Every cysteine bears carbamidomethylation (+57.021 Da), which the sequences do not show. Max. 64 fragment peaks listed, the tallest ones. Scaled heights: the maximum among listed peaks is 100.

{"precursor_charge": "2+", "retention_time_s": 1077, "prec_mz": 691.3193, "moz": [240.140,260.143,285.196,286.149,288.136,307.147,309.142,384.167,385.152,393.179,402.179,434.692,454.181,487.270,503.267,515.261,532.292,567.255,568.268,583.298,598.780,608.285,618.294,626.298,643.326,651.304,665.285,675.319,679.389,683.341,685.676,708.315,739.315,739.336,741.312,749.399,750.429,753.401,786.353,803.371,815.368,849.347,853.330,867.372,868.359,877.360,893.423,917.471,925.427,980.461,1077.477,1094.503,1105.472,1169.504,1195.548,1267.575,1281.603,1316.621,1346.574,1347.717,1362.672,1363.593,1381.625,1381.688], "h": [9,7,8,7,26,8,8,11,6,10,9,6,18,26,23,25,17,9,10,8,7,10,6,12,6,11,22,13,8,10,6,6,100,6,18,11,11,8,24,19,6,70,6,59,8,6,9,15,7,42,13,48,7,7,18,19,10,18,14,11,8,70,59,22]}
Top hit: WTNVQGELM(ox)CK
How sure: 99%
Other contenders: none found
Modifications: oxidation on M9; Elemental formula: C58H92N16O19S2; Matched intensity: 26%; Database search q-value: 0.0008; Measured neutral mass: 1380.624 Da
Ions assigned:
mz,ion
260.143,a2
288.136,b2
307.147,y2
384.167,b3-H2O
385.152,b3-NH3
402.179,b3
454.181,y3
503.267,y4-CH4SO
815.368,b7
980.461,y8
1077.477,y9-NH3
1094.503,y9
1195.548,y10
1381.625,precursor

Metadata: Peptides were generated by digestion with trypsin. Data were collected on timsTOF Pro.